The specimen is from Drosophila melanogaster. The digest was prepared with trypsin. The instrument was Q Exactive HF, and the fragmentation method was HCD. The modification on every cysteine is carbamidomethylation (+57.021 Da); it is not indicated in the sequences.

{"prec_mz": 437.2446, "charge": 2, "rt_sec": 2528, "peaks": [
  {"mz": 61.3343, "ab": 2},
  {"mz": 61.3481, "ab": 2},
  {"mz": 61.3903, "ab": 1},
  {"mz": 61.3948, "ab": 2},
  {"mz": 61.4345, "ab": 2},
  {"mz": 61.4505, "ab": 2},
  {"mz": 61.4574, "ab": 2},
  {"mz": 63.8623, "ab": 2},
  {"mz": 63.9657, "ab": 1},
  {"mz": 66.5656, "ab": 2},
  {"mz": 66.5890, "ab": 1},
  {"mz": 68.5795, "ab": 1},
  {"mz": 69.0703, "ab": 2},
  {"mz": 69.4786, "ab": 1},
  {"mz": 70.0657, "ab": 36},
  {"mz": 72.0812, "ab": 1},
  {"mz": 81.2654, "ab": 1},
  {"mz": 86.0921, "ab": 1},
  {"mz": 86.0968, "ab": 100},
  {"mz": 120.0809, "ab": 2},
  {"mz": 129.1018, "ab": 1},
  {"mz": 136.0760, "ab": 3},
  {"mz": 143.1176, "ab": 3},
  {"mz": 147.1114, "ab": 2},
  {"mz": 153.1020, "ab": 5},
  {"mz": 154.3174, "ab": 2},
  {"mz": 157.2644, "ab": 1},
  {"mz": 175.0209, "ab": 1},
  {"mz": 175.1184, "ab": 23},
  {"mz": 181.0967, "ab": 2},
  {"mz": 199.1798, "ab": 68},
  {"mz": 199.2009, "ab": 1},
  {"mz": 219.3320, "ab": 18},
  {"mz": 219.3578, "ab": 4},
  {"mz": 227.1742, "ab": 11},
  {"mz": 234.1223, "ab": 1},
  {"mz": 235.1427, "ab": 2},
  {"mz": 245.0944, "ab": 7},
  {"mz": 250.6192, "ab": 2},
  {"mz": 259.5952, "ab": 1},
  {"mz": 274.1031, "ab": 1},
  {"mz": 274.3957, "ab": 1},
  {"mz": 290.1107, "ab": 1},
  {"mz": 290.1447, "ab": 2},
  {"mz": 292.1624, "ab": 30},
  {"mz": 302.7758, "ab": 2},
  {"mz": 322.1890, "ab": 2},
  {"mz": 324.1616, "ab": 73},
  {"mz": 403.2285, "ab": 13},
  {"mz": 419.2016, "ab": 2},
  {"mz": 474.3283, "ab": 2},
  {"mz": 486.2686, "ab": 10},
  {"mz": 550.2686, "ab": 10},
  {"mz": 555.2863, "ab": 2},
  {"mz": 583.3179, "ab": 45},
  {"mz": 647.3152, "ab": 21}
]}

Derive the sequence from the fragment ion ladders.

The precursor is at m/z 437.2446, its charge is 2+, and its neutral mass is 872.475 Da.

y series read C-terminus first; origin at water plus a proton (19.018):
y1 175.1184: +156.1006 = R
y2 290.1447: +115.0263 = D
y3 403.2285: +113.0838 = L/I
y4 550.2686: +147.0401 = M(+15.99)
y5 647.3152: +97.0466 = P
Subtracting the last y ion from MH+: 226.17 = a gap consistent with L/I + L/I

Partial sequence: {226.17}PM[Oxidation]LDR. Leu and Ile weigh the same, so both are written L.

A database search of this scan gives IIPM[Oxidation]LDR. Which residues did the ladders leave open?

The gap of 226.17 is II, calculated 226.168.
Total: 872.479 Da calculated, 872.475 Da from the precursor.

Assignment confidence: 0.90
Peaks accounted for:
* 86.0968 = imm L/I
* 324.1616 = y_5++
* 199.1798 = a_2
* 583.3179 = y_5-CH4SO
* 70.0657 = imm P
* 292.1624 = y_5-CH4SO++
* 175.1184 = y_1
* 647.3152 = y_5
* 403.2285 = y_3
* 227.1742 = b_2
* 486.2686 = y_4-CH4SO
* 550.2686 = y_4
* 245.0944 = internal-PM[Oxidation]
* 290.1447 = y_2